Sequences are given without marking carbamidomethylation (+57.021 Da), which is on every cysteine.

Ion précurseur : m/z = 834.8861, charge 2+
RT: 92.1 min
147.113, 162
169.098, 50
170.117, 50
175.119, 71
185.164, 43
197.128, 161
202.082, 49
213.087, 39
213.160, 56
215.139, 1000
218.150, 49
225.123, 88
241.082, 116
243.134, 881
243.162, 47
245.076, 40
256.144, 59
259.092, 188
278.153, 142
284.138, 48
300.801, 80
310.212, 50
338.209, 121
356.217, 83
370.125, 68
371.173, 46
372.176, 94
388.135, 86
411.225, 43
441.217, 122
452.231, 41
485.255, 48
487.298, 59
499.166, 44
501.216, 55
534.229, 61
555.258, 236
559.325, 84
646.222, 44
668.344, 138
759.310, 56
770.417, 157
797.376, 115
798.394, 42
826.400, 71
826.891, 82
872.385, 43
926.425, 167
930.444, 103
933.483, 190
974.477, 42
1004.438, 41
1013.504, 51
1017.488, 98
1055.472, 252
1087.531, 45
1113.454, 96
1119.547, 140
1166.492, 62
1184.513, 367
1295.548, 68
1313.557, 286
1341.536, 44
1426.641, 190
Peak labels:
147.113 y1 +K
278.153 y2 +M
441.217 y3 +Y
555.258 y4 +N
668.344 y5 +I
926.425 y7 +EE
1055.472 y8 +E
1184.513 y9 +E
1313.557 y10 +E
1426.641 y11 +I
243.134 b2 +EI
356.217 b3 +I
485.255 b4 +E
872.385 b7 +EEE
1166.492 y9-H2O
1295.548 y10-H2O
225.123 b2-H2O
338.209 b3-H2O
215.139 a2
241.082 internal EE-H2O
259.092 internal EE
370.125 internal EEE-H2O
372.176 internal IEE
388.135 internal EEE
501.216 internal IEEE
Peptide matches:
1. EIIEEEEEINYMK - secure
Elemental formula: C72H113N15O28S; Error: -1.4 ppm; Intensity explained: 65%; Bond coverage: 11 of 12; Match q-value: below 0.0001; From protein: Iodotyrosine deiodinase 1 (Iyd, Q5BK17); Location: 147-159; Order taken from the database: E1-I2

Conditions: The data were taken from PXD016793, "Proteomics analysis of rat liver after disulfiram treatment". organism=Rattus norvegicus. Conditions of this sample: strain: Sprague-Dawley; material: liver; treatment: none (standard diet alone); dose: 0 mg/kg body weight; medium: standard diet; time: 12 weeks. The proteins underwent trypsin digestion. MS instrument: Q Exactive | fragmentation: HCD.